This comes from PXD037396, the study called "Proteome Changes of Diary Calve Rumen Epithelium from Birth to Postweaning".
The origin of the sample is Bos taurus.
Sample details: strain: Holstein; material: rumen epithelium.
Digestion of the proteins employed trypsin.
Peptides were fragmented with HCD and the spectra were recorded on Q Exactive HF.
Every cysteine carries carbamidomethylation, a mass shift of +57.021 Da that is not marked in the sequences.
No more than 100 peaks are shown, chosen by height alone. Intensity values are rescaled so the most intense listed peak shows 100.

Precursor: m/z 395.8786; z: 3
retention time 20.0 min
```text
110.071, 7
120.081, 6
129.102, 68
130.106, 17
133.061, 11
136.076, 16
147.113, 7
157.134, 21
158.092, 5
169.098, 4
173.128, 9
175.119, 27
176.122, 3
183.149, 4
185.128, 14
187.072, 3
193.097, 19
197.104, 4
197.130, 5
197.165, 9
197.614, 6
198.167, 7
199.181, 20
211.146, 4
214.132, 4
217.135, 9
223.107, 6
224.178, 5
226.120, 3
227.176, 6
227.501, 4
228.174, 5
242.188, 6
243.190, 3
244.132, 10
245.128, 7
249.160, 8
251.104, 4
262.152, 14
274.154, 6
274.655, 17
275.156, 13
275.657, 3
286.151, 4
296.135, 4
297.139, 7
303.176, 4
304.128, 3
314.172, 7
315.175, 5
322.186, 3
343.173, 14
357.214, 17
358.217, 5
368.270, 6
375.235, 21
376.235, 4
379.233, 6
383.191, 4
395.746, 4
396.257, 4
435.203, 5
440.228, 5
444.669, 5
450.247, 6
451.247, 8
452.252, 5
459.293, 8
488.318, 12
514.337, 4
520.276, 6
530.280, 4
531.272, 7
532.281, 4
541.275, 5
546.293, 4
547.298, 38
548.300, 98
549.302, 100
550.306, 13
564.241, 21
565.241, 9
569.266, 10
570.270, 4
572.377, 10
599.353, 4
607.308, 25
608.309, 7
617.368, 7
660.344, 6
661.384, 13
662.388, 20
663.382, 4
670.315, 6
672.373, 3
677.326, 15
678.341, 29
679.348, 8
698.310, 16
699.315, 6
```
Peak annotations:
175.119,y1
375.235,y3
698.310,b6
343.173,b3
262.152,y2
488.318,y4
569.266,b5
245.128,y2-NH3
617.368,y5
670.315,a6
699.315,b6 iso1
541.275,a5
158.092,y1-NH3
440.228,b4
214.132,b2
570.270,b5 iso1
376.235,y3 iso1
197.104,b2-NH3
599.353,y5-H2O
176.122,y1 iso1
Call: GREPEELLSR
Confidence in the match: probable, 90%
Next best: -
Modifications: none
Formula: C49H84N16O18
Theoretical neutral mass: 1184.6149 Da
Precursor mass error: -0.8 ppm
Intensity explained: 16%
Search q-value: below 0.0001
Protein: Trichohyalin (TCHH, A0A3Q1LZM5)
Precursor neutral mass: 1184.614 Da